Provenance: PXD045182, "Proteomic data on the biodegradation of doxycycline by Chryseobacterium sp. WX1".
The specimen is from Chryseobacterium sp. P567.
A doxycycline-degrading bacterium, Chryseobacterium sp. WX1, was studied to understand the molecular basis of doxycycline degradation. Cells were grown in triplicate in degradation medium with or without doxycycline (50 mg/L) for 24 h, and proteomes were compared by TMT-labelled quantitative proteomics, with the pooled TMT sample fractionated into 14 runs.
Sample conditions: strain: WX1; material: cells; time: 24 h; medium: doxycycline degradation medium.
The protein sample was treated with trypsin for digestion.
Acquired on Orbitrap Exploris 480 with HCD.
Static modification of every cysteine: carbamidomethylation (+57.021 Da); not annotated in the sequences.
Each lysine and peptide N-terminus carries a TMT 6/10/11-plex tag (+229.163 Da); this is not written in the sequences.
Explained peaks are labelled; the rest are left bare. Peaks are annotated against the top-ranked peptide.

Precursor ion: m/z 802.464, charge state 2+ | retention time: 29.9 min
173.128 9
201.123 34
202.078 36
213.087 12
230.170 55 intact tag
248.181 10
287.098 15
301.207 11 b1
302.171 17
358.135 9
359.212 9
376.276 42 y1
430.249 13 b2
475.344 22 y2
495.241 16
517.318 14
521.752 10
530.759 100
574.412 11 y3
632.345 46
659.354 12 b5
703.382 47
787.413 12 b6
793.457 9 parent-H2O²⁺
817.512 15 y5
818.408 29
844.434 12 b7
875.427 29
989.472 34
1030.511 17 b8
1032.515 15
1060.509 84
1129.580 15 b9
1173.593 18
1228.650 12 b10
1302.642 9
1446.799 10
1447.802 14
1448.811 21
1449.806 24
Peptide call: AETGAQGWVVK
Confidence: firm, 99%
Also possible: none
Modifications: only the fixed ones | Monoisotopic mass: 1602.9135 Da | Backbone bonds with an ion: 8 of 10 | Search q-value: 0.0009 | Neutral mass: 1602.913 Da | Termini: one end was not made by the enzyme | Residues whose order the peaks leave open: T3-A5